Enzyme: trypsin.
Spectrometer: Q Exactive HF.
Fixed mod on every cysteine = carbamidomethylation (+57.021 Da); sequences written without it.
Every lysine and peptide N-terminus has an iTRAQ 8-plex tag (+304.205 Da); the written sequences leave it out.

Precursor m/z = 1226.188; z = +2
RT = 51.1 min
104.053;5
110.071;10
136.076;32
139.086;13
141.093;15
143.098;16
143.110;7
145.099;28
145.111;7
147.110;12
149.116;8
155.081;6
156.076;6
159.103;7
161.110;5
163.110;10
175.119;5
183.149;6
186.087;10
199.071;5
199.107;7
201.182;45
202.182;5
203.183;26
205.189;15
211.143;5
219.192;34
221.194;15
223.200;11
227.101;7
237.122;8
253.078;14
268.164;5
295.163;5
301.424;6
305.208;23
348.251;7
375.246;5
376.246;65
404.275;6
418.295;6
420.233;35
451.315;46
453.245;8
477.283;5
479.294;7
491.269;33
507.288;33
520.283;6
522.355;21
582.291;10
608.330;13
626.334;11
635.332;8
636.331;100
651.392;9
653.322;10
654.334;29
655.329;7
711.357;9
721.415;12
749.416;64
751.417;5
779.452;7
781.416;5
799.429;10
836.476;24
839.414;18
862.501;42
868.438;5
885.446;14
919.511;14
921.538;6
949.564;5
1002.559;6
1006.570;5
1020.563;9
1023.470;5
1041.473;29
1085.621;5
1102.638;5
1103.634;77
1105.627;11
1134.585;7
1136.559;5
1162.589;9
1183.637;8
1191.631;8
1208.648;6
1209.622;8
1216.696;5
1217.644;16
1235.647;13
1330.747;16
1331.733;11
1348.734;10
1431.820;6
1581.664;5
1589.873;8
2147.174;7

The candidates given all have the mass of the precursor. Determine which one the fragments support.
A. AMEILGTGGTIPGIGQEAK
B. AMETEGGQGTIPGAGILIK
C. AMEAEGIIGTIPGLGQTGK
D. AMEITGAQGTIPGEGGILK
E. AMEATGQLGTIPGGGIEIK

A; AMEILGTGGTIPGIGQEAK.

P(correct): 99%
Marked peaks:
* 451.32 = y1 +K
* 522.36 = y2 +A
* 651.39 = y3 +E
* 779.45 = y4 +Q
* 836.48 = y5 +G
* 949.56 = y6 +I
* 1006.57 = y7 +G
* 1103.63 = y8 +P
* 1216.70 = y9 +I
* 1431.82 = y12 +GGT
* 1589.87 = y14 +GT
* 376.25 = b1 +A
* 507.29 = b2 +M
* 636.33 = b3 +E
* 749.42 = b4 +I
* 862.50 = b5 +L
* 919.51 = b6 +G
* 1020.56 = b7 +T
* 1134.59 = b9 +GG
* 1235.65 = b10 +T
* 1348.73 = b11 +I
* 1085.62 = y8-H2O
* 1002.56 = b7-H2O
* 1217.64 = b10-H2O
* 1330.75 = b11-H2O
* 348.25 = a1
* 479.29 = a2
* 608.33 = a3
* 721.42 = a4
* 155.08 = PG internal
* 183.15 = IP-CO internal
* 186.09 = GQ internal
* 211.14 = IP internal
* 268.16 = IPG internal
* 453.25 = PGIGQ internal
* 104.05 = imm(M)
* 305.21 = whole tag